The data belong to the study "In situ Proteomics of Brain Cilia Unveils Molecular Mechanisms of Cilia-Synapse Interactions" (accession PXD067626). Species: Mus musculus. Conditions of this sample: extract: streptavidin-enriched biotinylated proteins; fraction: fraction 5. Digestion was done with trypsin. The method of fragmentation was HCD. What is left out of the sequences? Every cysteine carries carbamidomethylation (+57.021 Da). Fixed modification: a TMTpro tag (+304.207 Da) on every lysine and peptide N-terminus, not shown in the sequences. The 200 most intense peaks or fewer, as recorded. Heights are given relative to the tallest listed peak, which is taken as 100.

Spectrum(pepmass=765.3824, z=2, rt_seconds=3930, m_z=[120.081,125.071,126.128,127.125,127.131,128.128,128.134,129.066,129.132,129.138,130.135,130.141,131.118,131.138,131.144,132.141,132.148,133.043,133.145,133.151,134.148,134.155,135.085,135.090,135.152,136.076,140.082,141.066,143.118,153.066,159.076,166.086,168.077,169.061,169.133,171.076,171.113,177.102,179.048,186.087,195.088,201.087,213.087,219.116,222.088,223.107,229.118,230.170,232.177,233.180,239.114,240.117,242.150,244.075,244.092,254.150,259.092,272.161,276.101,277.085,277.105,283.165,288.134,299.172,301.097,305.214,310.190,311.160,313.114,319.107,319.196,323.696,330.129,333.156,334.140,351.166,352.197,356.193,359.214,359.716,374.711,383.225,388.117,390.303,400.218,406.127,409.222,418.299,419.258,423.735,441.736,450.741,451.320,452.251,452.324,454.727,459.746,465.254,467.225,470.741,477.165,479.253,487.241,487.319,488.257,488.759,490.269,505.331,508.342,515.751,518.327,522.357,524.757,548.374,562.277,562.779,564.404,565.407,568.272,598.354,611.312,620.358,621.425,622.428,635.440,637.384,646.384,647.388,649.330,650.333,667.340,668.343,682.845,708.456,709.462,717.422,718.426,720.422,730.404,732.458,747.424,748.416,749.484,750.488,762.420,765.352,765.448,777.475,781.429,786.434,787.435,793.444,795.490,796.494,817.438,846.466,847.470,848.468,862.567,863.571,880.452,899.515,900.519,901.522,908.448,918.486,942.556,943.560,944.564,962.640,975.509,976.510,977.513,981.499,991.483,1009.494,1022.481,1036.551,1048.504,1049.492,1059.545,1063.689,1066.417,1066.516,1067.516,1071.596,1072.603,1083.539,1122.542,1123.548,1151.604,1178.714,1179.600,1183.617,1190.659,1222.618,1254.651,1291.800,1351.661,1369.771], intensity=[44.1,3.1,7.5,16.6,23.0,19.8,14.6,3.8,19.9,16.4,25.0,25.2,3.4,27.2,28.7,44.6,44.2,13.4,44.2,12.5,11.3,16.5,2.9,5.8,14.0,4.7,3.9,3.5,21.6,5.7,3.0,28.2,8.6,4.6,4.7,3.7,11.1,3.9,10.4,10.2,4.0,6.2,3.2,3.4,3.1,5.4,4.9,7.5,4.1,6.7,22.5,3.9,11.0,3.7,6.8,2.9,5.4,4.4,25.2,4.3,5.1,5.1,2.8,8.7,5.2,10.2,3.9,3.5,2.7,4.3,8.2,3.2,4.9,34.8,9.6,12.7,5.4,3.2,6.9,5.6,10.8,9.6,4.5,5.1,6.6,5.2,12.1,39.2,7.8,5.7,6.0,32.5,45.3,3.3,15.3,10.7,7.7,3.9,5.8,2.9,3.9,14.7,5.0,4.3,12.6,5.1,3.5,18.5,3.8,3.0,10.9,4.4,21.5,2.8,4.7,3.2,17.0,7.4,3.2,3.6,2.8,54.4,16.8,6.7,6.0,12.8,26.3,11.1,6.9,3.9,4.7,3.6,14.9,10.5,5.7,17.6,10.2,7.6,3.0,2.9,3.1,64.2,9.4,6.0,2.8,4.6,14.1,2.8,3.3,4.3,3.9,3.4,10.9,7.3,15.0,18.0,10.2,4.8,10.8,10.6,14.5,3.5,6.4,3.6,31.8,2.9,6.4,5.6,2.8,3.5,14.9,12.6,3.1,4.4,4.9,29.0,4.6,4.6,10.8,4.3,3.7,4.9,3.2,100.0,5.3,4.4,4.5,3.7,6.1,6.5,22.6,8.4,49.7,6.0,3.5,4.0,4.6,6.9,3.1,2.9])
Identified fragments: y1 +F at 166.086, y2 +G at 223.107, y3 +Q at 351.166, b1 +L at 418.299, b2 +S at 505.331, b3 +D at 620.358, b4 +Q at 748.416, b5 +C at 908.448, b6 +T at 1009.494, b7 +G at 1066.516, b8 +L at 1179.600, y3-H2O at 333.156, y3-NH3 at 334.140, b2-H2O at 487.319, b4-H2O at 730.404, b6-H2O at 991.483, b7-H2O at 1048.504, b7-NH3 at 1049.492, a1 at 390.303, a4 at 720.422, a5 at 880.452, a6 at 981.499, a8 at 1151.604, int. TGL-H2O at 254.150, int. TGL at 272.161, int. GLQ at 299.172, int. CTG-H2O at 301.097, int. CTG at 319.107, int. GLQG at 356.193, int. TGLQ at 400.218, imm(F) at 120.081, imm(C(cam)) at 133.043, intact tag at 305.214, reporter at 126.128, reporter at 127.125, reporter at 127.131, reporter at 128.128, reporter at 128.134, reporter at 129.132, reporter at 129.138, reporter at 130.135, reporter at 130.141, reporter at 131.138, reporter at 131.144, reporter at 132.141, reporter at 132.148, reporter at 133.145, reporter at 133.151, reporter at 134.148, reporter at 134.155, reporter at 135.152, b7 M+1 at 1067.516
Match: LSDQCTGLQGF, probability 99%
PTMs: only the fixed ones
Formula: C59[13C]7H105N15[15N]2O22S
Monoisotopic mass: 1528.7516 Da
Explained intensity: 50%
Bond coverage: 10 of 10
Taxon: Mus musculus
Order not shown by the fragments: none